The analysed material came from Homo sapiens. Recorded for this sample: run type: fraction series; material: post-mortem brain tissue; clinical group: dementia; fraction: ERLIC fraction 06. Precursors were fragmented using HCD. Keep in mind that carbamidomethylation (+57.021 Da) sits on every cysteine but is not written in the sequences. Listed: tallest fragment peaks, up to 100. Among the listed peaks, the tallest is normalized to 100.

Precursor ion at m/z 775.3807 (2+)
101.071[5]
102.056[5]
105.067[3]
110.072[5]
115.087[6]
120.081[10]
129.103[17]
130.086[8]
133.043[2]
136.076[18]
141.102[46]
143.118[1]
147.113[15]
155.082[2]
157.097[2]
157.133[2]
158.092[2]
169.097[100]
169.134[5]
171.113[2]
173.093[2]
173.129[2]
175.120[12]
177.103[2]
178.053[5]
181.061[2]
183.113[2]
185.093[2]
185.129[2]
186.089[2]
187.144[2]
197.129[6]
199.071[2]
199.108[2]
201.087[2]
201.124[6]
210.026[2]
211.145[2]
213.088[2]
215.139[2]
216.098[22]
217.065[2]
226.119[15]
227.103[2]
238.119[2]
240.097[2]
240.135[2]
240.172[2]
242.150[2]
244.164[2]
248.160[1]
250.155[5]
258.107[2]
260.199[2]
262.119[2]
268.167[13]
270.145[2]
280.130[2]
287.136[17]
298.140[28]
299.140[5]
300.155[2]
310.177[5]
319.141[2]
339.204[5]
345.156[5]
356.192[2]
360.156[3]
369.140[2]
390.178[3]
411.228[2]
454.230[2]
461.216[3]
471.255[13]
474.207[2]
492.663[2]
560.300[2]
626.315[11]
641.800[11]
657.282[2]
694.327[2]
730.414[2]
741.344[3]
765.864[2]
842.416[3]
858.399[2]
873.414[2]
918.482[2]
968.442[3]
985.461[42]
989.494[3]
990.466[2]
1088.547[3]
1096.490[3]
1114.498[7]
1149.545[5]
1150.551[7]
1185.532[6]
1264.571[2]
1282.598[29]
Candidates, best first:
#1 APVPAEPFDNTTYK [almost certain]
Modifications: none | Calculated mass: 1548.7460 Da | Matched intensity: 67% | Bond coverage: 10 of 13 | Protein: NADH dehydrogenase [ubiquinone] flavoprotein 3, mitochondrial (NDUFV3, P56181) | Location: 59-72 | Organism: Homo sapiens | Order taken from the database: A1-P2, P7-F8, N10-T11
Identified fragments:
imm. E: 102.056
imm. F: 120.081
y1-H2O: 129.103
y1-NH3: 130.086
imm. Y: 136.076
a2: 141.102
y1: 147.113
b2: 169.097
internal PV-CO: 169.134
internal AE-CO: 173.093
internal PV: 197.129
internal EP-CO: 199.108
internal AE: 201.087
internal NT: 216.098
internal EP: 227.103
a3: 240.172
b3-H2O: 250.155
b3: 268.167
internal PAE-H2O: 280.130
internal PAE: 298.140
y2: 310.177
internal PFD: 360.156
y3: 411.228
y5: 626.315
y11(2+): 641.800
y6: 741.344
y8-NH3: 968.442
y8: 985.461
y9-H2O: 1096.490
y9: 1114.498
y10: 1185.532
y11: 1282.598